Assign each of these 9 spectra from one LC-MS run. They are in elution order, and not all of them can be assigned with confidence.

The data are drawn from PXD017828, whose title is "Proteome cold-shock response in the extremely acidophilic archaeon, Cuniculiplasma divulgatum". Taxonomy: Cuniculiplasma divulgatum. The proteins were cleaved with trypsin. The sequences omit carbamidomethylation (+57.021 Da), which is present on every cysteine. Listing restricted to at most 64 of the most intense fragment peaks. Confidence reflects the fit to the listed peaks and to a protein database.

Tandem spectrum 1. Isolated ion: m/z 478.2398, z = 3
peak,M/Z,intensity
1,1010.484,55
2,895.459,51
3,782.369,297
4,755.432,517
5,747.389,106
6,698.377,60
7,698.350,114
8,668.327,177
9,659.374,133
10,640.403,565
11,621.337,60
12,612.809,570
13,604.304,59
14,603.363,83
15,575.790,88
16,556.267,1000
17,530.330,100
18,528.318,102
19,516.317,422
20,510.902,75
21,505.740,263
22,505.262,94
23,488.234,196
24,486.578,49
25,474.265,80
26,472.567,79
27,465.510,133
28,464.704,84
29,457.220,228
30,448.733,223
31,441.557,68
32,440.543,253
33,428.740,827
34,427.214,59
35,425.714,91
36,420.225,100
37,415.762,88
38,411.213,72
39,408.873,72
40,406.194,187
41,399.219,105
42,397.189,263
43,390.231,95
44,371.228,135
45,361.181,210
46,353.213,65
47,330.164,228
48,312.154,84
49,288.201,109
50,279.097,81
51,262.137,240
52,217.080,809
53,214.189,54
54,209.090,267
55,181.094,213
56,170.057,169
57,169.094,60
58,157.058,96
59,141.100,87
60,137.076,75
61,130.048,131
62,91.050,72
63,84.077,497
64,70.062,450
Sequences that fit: unknown

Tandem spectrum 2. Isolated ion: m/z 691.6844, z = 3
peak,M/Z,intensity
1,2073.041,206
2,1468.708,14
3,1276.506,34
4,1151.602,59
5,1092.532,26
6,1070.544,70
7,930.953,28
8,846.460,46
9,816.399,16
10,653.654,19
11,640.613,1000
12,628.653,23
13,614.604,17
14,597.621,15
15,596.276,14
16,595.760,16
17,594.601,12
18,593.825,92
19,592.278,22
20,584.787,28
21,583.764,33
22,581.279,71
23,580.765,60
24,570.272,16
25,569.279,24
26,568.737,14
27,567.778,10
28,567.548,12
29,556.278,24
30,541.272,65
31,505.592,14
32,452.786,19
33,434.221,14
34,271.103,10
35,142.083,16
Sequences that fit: {"IVTQYGPDPLEKPEETKE": 0.60}
Marked peaks: 816.399 y14^2 | 930.953 y16^2 | 1468.708 y13 | 2073.041 p

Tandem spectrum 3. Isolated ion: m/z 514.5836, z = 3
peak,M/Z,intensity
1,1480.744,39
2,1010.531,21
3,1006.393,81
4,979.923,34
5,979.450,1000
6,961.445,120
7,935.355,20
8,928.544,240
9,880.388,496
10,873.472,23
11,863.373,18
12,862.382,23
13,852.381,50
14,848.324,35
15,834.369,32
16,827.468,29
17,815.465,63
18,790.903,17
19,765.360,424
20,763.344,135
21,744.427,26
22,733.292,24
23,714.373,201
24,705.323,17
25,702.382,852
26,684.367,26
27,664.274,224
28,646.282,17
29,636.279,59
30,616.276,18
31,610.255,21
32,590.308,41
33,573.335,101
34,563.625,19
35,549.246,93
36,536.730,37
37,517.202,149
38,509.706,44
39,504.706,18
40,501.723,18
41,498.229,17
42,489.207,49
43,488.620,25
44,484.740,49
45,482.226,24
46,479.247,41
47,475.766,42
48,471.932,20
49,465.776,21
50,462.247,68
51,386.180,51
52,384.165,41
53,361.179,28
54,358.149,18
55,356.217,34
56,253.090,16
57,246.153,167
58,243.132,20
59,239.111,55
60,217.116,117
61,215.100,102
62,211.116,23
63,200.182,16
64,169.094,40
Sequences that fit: {"EIDHDLEVQGMVR as its M+1 isotope": 0.50}
Marked peaks: 239.111 b4-H2O^2 | 243.132 b2 | 462.247 y4 | 590.308 y5 | 610.255 b5 | 705.323 b6-H2O | 834.369 b7-H2O | 852.381 b7

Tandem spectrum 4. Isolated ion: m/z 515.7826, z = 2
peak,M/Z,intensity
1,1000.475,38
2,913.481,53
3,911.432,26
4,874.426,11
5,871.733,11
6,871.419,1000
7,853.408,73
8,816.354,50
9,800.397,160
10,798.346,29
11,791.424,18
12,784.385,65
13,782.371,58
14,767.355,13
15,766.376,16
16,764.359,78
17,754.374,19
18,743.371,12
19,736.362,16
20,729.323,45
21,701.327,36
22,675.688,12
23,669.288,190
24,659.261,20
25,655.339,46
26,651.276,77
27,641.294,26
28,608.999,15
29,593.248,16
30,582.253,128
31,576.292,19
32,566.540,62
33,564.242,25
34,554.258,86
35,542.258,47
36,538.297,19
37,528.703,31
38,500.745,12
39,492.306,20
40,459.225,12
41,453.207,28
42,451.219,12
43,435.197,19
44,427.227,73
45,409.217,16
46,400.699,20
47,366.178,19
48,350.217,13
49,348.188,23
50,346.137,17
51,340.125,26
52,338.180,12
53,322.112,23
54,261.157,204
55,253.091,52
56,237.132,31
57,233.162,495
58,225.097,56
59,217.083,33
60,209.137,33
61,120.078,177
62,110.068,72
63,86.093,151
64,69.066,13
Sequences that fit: {"HVITEYGIV": 0.50}
Marked peaks: 209.137 a2 | 237.132 b2 | 350.217 b3 | 400.699 b7^2 | 743.371 b6 | 782.371 b7-H2O | 800.397 b7 | 913.481 b8

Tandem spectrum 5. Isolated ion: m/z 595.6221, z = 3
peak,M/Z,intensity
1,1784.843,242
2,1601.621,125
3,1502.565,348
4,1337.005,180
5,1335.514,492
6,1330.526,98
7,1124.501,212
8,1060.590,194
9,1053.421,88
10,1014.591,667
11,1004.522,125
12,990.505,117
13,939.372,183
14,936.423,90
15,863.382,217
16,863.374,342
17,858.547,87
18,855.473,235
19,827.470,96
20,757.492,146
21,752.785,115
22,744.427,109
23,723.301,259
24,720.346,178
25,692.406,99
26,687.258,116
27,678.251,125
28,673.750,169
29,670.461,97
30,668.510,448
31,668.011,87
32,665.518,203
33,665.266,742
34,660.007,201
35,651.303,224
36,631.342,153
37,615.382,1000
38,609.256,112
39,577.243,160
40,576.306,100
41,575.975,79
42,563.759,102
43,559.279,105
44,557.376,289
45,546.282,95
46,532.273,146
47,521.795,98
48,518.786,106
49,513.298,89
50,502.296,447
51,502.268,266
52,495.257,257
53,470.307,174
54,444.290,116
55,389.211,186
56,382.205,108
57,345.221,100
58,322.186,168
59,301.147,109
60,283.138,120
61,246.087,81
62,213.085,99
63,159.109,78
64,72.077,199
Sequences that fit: {"VCEVTSEEYPVPVVR and a sodium ion in place of a proton (+21.982 Da), position not fixed by the fragments": 0.40}
Marked peaks: 470.307 y4 | 1784.843 p

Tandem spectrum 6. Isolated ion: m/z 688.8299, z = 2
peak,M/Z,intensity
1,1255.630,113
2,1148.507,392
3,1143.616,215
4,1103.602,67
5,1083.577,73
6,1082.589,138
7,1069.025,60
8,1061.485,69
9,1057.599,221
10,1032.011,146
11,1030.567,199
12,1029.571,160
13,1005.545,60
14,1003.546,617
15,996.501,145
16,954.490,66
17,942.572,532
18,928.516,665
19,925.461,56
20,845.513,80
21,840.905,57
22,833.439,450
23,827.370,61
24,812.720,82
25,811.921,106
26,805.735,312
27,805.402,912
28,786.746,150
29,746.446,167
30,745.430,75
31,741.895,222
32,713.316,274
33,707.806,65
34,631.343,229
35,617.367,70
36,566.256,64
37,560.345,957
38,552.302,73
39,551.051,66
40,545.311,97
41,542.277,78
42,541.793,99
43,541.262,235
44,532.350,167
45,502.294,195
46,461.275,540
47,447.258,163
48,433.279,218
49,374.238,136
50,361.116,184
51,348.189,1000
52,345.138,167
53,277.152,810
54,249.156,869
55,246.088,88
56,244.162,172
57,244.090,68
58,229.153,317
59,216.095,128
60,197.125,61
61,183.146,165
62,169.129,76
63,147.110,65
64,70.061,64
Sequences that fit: {"AHIDEFNSFSPL": 0.50}
Marked peaks: 229.153 y2 | 566.256 b5 | 713.316 b6 | 827.370 b7 | 1061.485 b9 | 1148.507 b10

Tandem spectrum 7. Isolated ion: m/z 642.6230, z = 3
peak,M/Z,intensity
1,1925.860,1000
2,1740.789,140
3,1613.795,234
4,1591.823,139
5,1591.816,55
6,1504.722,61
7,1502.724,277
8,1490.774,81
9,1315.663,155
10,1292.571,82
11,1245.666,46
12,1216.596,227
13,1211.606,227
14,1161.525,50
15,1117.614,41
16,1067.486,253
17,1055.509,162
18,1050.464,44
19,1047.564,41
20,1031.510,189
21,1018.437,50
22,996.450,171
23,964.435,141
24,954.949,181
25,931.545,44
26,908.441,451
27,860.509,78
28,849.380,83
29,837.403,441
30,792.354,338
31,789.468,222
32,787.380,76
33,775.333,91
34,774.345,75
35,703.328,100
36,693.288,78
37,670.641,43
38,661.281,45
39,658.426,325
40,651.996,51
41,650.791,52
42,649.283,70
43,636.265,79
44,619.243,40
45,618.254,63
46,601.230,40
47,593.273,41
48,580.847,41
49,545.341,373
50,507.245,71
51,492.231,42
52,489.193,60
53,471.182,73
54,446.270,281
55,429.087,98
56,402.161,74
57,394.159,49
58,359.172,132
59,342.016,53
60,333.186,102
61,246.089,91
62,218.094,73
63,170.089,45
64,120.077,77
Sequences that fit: unknown

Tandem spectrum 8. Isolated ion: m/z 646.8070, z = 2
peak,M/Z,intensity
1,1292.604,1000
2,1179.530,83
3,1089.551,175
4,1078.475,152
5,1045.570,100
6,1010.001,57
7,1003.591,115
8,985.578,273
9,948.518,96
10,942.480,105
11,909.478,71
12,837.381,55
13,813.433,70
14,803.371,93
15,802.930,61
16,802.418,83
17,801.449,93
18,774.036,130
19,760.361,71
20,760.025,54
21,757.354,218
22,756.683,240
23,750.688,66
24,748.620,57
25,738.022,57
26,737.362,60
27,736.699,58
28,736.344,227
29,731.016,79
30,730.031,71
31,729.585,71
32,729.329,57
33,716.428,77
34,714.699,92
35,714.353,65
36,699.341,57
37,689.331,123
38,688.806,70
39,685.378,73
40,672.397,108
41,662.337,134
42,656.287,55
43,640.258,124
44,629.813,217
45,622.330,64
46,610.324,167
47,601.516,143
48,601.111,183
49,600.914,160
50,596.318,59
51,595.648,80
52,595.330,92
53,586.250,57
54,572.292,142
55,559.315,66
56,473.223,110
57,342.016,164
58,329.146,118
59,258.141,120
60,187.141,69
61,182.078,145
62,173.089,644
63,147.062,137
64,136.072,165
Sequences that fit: {"LTEEVLQEFY with a sodium ion in place of a proton (+21.982 Da); the site is not settled": 0.40}
Marked peaks: 182.078 y1 | 187.141 a2 | 329.146 y2 | 473.223 b4 | 572.292 b5 | 685.378 b6 | 803.371 y6-NH3 | 813.433 b7 | 1078.475 y8 | 1179.530 y9 | 1292.604 p

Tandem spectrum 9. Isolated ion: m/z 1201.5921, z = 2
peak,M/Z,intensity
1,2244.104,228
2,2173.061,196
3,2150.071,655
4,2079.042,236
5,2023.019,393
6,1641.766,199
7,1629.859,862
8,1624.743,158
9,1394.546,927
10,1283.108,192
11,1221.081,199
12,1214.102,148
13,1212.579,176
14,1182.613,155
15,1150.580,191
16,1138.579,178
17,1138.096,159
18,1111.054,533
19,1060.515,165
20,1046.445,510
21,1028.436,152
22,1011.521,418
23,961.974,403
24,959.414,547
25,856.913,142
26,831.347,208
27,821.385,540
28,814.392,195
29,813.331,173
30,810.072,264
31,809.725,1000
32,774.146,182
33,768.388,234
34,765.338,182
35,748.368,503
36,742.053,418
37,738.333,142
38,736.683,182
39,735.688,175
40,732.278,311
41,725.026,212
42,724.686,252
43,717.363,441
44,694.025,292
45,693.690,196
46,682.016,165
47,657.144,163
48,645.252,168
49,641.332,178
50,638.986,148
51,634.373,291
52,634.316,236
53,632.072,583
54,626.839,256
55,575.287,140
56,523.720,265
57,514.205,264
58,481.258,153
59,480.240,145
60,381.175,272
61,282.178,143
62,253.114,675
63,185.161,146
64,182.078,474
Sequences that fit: {"DHNFMSVQSPVATNLPLAVGAAY": 0.99}
Molecular formula: C107H164N28O33S; Precursor mass error: -1.7 ppm; Explained intensity: 37%
Marked peaks: 182.078 y1 | 253.114 y2 | 381.175 y4 | 480.240 y5 | 514.205 b4 | 645.252 b5 | 732.278 b6 | 813.331 b7-H2O | 821.385 b15^2 | 831.347 b7 | 959.414 b8 | 961.974 b18^2 | 1011.521 b19^2 | 1028.436 b9-H2O | 1046.445 b9 | 1111.054 b22^2 | 1624.743 b15-NH3 | 1641.766 b15 | 2079.042 b20 | 2150.071 b21